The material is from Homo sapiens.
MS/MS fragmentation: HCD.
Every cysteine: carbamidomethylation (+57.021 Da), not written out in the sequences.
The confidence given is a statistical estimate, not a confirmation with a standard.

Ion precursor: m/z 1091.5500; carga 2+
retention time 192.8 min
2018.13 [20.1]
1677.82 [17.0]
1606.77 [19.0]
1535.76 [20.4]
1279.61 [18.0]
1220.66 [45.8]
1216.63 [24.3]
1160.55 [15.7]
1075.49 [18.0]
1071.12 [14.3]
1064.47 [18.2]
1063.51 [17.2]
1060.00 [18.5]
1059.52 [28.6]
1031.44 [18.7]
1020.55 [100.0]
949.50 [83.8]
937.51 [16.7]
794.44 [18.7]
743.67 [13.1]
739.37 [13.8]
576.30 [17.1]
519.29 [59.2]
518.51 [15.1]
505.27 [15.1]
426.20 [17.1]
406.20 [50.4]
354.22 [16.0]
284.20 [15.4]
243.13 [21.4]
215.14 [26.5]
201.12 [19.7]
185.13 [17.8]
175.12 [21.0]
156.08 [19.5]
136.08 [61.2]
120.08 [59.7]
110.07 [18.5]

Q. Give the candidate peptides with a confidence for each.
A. ELYVAADEASIAPILAEAQAH - 99%

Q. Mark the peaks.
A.
ion	m/z
imm H	110.07
imm Y	136.08
y1	156.08
internal-IA	185.13
internal-SI	201.12
a2	215.14
b2	243.13
b3	406.20
y4	426.20
b4	505.27
b5	576.30
y7	739.37
y9	949.50
y10	1020.55
b10-H2O	1031.44
y12	1220.66
y15	1535.76
y16	1606.77
y17	1677.82

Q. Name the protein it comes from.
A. FAD synthase (FLAD1, Q8NFF5), residues 283 to 303.

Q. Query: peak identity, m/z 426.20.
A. You are looking at y4 at m/z 426.20, which corresponds to the last 4 residues (AQAH), charge 1+.